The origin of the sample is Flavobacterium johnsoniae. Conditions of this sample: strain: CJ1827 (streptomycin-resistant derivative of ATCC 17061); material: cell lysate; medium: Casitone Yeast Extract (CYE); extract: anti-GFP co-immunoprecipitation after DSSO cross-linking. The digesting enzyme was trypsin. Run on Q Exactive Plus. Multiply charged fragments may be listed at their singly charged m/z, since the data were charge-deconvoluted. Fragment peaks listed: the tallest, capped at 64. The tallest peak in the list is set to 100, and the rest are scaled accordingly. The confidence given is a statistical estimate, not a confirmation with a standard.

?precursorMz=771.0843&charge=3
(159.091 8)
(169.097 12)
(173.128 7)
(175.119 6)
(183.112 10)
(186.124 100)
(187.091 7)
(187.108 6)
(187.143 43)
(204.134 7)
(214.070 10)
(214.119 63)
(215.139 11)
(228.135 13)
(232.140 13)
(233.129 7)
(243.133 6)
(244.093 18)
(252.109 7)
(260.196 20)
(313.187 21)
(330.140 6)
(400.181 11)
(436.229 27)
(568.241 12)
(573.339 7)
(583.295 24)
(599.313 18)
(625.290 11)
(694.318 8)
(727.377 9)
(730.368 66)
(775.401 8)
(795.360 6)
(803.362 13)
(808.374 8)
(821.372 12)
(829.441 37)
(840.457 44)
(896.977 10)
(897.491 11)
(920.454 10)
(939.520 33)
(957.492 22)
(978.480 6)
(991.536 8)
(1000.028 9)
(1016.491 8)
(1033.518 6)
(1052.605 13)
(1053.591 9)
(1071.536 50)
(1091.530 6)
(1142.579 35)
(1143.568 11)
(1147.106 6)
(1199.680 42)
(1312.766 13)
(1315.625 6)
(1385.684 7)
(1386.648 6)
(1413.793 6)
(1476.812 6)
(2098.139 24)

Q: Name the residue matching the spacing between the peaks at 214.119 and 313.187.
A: Subtraction gives 99.068, which matches the residue mass of valine (V) (99.068).

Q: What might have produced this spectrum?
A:
#1 NVVGTQGNQTLFLVIQHSDLK	99%

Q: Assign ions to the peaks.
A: 186.124 [a2+], 214.119 [b2+], 260.196 [y2+], 313.187 [b3+], 599.313 [b6+], 727.377 [y6+], 840.457 [y7+], 939.520 [y8+], 991.536 [y18-NH3++], 1000.028 [y18++], 1052.605 [y9+], 1199.680 [y10+], 1312.766 [y11+], 1413.793 [y12+], 2098.139 [y19+]

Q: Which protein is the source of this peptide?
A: Tetratricopeptide repeat protein (SAMN05444388_101584, A0A1M5GVF3), residues 193 to 213.